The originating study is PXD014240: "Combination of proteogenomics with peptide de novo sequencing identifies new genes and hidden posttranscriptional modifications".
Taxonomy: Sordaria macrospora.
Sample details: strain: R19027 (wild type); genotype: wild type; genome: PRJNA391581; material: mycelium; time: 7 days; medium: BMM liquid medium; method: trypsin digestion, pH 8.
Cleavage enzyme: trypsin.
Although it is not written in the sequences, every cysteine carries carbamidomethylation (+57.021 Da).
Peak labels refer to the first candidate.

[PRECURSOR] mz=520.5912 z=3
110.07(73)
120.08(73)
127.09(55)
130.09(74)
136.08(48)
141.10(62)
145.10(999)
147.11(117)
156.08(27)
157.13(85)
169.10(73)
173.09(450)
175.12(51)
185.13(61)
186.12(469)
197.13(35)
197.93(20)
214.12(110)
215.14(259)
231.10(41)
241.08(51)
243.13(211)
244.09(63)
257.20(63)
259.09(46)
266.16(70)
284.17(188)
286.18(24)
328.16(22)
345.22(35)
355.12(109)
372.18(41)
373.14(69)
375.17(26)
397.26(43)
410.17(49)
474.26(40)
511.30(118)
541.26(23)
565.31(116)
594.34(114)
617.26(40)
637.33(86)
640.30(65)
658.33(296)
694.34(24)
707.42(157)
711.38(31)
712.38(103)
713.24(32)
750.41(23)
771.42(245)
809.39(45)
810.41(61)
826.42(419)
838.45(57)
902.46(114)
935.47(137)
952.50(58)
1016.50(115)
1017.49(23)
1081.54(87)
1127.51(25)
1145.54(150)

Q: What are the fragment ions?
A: y1+ +K = 147.11; y2+ +H = 284.17; y3+ +L = 397.26; y4+ +N = 511.30; y5+ +M[Oxidation] = 658.33; y6+ +L = 771.42; y7+ +M = 902.46; y8+ +N = 1016.50; y9+ +E = 1145.54; y11++ +LE = 694.34; b2+ +TA = 173.09; b3+ +L = 286.18; y1-NH3+ = 130.09; y2-H2O+ = 266.16; y5-CH4SO+ = 594.34; y6-CH4SO+ = 707.42; y9-CH4SO+ = 1081.54; a2+ = 145.10; internal-AL-CO = 157.13; internal-AL = 185.13; internal-LE-CO = 215.14; internal-EE-CO = 231.10; internal-EE-H2O = 241.08; internal-LE = 243.13; internal-EN = 244.09; internal-EE = 259.09; internal-EEN-H2O = 355.12; internal-LEE = 372.18; internal-EEN = 373.14

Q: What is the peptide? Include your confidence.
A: TALEENMLM[Oxidation]NLHK, confident
Likely co-fragmented peptide: NVNFGYGIR/2 at m/z 520.27, with y1+ = 175.12; b2+ = 214.12; y3+ = 345.22; y5+ = 565.31; y6+ = 712.38; y7+ = 826.42